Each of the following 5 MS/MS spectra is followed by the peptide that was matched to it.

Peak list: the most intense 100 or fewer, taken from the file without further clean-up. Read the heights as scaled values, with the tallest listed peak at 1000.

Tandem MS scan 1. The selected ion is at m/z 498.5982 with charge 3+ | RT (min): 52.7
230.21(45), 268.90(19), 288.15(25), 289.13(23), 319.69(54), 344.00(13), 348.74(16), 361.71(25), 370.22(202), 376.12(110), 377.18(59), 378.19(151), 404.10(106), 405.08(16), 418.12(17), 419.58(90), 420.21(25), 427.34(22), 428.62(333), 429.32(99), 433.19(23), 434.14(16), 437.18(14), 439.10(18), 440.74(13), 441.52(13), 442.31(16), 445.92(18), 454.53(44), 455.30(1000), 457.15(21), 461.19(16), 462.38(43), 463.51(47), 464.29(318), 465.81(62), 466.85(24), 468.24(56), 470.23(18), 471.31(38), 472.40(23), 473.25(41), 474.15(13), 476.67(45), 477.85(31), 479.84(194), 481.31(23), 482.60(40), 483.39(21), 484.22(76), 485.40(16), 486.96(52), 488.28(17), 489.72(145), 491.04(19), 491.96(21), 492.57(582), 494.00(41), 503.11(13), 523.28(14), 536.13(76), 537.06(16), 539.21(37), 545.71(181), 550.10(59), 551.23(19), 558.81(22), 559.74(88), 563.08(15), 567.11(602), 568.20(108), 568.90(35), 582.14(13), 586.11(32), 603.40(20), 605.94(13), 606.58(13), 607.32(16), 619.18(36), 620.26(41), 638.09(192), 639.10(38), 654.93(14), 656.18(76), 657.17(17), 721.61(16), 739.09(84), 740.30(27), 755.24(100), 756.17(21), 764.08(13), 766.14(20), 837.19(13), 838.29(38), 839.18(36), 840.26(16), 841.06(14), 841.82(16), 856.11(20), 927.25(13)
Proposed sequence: (tmt)-LPTDVTAYDNR
Est. probability: 99%
Could also be: none
Error: +0.2 ppm
Share of listed intensity explained: 62%
Observed mass: 1492.773 Da
Assigned peaks: y6^2+ = 370.22 | b5^2+ = 378.19 | y3 = 404.10 | y3 isotope = 405.08 | y7^2+ or b6-18^2+ = 419.58 | b6^2+ = 428.62 | b7-18^2+ = 455.30 | b7^2+ = 464.29 | parent-18^3+ = 492.57 | b8^2+ = 545.71 | y4-17 = 550.10 | y4-17 isotope = 551.23 | y4 = 567.11 | y4 isotope = 568.20 | y5 = 638.09 | y5 isotope = 639.10 | b4 = 656.18 | b4 isotope = 657.17 | y6 = 739.09 | b5 = 755.24 | b5 isotope = 756.17

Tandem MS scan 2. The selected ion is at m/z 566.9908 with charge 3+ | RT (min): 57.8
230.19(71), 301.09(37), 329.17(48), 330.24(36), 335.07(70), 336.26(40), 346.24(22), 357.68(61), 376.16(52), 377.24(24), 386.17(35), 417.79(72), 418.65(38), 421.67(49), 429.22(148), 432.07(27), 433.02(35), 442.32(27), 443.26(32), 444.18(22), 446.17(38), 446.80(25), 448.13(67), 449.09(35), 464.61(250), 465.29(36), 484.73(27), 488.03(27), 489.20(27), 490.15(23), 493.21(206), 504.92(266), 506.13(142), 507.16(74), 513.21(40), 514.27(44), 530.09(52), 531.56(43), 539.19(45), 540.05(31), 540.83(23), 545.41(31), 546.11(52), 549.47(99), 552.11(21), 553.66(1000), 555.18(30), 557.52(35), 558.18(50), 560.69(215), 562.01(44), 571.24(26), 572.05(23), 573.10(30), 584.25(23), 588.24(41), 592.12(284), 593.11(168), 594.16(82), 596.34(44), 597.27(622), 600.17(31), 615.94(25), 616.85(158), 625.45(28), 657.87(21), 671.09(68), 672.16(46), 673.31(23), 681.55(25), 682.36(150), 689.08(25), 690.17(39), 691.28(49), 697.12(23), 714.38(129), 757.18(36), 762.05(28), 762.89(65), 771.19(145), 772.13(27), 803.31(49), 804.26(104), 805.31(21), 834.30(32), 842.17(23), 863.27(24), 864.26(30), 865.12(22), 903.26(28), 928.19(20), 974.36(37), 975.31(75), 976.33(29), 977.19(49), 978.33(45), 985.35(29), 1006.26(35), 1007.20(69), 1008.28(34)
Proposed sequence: (tmt)-VALSQEAGPETVLR
Est. probability: 90%
Could also be: none
Error: -0.5 ppm
Share of listed intensity explained: 22%
Observed mass: 1697.951 Da
Assigned peaks: b1 = 329.17 | b6^2+ = 429.22 | b7^2+ = 464.61 | b8^2+ = 493.21 | b10-18^2+ = 597.27 | y6 = 714.38 | y7 = 771.19 | y7 isotope = 772.13

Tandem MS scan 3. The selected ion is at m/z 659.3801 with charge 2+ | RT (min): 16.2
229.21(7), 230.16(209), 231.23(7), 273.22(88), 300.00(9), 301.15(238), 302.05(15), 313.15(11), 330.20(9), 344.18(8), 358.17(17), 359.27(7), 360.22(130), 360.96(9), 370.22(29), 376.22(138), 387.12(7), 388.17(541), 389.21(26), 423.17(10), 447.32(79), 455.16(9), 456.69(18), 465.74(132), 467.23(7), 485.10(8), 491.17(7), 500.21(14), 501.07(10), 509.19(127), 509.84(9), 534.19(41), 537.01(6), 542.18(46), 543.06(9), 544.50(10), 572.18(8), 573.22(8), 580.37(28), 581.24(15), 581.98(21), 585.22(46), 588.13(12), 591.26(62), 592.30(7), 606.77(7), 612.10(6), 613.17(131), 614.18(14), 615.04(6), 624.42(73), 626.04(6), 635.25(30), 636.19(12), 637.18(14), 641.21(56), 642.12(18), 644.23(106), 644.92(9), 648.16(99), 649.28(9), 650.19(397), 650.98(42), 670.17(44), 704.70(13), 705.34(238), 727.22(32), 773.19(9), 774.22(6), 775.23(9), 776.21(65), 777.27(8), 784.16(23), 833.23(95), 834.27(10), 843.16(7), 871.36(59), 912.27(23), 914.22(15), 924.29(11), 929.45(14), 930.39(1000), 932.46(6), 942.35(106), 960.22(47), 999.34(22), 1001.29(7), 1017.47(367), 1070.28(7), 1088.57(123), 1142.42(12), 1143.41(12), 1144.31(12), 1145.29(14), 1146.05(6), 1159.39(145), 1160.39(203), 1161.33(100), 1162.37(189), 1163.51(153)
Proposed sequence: (tmt)-ASPGAGGGSAK(tmt)
Est. probability: 99%
Could also be: none
Error: +0.2 ppm
Share of listed intensity explained: 69%
Observed mass: 1316.746 Da
Assigned peaks: a1 = 273.22 | b1 = 301.15 | a2 = 360.22 | b2-18 = 370.22 | y1 = 376.22 | b2 = 388.17 | b2 isotope = 389.21 | y2 = 447.32 | y9^2+ = 465.74 | y10^2+ = 509.19 | y3 = 534.19 | b4 = 542.18 | b4 isotope = 543.06 | a5 = 585.22 | y4 = 591.26 | y4 isotope = 592.30 | b5 = 613.17 | b5 isotope = 614.18 | y5 = 648.16 | y5 isotope = 649.28 | parent-18^2+ = 650.19 | b6 = 670.17 | y6 = 705.34 | b7 = 727.22 | y7 = 776.21 | y7 isotope = 777.27 | b8 = 784.16 | y8 = 833.23 | y8 isotope = 834.27 | b9 = 871.36 | y9 = 930.39 | b10 = 942.35 | y10-18 = 999.34 | y10 = 1017.47

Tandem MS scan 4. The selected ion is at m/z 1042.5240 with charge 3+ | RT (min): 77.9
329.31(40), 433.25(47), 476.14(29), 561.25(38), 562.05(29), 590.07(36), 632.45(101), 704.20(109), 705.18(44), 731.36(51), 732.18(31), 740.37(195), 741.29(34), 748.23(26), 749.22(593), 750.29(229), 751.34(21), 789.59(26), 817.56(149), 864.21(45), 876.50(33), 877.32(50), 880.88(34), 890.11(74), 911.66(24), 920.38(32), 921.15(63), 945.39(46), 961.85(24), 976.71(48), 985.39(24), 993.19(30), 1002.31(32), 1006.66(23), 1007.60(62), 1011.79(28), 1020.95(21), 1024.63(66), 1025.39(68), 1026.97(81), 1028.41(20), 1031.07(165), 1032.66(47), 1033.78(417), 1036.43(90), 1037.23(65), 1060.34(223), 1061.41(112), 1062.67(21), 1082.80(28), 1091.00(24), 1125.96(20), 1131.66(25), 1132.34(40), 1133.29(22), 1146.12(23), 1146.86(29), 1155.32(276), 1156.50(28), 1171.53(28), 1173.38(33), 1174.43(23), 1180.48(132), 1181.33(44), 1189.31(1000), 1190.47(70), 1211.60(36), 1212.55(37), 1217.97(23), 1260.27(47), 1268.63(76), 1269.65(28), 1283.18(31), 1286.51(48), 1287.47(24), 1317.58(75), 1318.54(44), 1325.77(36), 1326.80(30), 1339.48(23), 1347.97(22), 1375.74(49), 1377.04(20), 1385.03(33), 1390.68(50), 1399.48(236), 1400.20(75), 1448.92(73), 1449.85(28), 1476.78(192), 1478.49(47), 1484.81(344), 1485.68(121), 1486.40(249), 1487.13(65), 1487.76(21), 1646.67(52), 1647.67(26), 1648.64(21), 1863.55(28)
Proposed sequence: (tmt)-VFNNIGADLLSGSESENREDGMQGK(tmt)
Est. probability: 99%
Could also be: none
Error: +0.0 ppm
Share of listed intensity explained: 56%
Observed mass: 3124.550 Da
Assigned peaks: y2 = 433.25 | b2 = 476.14 | y3 = 561.25 | b3 = 590.07 | y9^2+ = 632.45 | b4 = 704.20 | b4 isotope = 705.18 | y11^2+ = 740.37 | y5 = 749.22 | y5 isotope = 750.29 | b5 = 817.56 | y6 = 864.21 | y15^2+ = 920.38 | b7 = 945.39 | y7 = 993.19 | y17^2+ = 1033.78 | parent-18^3+ = 1036.43 | b8 = 1060.34 | b8 isotope = 1061.41 | y18^2+ = 1091.00 | y20^2+ or b9-18 = 1155.32 | b9 = 1173.38 | b9 isotope = 1174.43 | b20-17^2+ or b20-18^2+ = 1180.48 | b20^2+ = 1189.31 | y21^2+ = 1211.60 | b22^2+ = 1283.18 | b10 = 1286.51 | b10 isotope = 1287.47 | y24^2+ = 1399.48 | b14 = 1646.67 | b14 isotope = 1647.67

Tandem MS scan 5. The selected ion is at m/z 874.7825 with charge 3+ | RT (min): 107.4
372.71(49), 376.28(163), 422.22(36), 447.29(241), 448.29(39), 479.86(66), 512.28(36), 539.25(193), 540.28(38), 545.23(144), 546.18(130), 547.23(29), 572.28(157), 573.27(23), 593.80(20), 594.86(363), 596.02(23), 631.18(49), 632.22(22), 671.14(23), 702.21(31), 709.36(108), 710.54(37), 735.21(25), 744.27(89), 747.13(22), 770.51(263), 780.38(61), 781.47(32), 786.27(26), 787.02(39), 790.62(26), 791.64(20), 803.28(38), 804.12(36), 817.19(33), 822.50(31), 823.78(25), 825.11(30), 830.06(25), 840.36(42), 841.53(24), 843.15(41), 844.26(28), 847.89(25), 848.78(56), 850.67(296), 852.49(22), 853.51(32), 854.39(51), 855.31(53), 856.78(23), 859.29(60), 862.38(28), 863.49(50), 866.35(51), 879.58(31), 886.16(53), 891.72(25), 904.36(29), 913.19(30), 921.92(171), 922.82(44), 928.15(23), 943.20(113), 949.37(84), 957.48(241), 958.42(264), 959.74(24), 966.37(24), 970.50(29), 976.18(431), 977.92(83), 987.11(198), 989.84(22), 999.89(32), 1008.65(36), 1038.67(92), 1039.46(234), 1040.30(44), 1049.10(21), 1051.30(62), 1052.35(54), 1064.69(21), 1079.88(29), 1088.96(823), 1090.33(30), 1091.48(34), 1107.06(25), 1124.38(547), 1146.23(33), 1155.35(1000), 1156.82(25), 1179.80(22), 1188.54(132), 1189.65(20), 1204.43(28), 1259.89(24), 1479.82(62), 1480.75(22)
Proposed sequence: (tmt)-SISFASGGDPDTTDYVAYVAK(tmt)
Est. probability: 98%
Could also be: none
Error: -0.4 ppm
Share of listed intensity explained: 30%
Observed mass: 2621.326 Da
Assigned peaks: y1 = 376.28 | y2 = 447.29 | y2 isotope = 448.29 | y4 = 709.36 | y4 isotope = 710.54 | y5 = 780.38 | y5 isotope = 781.47 | b6 = 822.50 | b16^2+ = 921.92 | b17^2+ = 957.48 | b18^2+ = 1039.46 | b19^2+ = 1088.96 | b20^2+ = 1124.38

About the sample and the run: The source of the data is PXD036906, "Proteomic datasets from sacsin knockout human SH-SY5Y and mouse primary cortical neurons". Material from Mus musculus was analysed. Proteins were cut into peptides with trypsin. Dissociation method: CID. Fragment masses are of low resolution, good to about 0.5 m/z.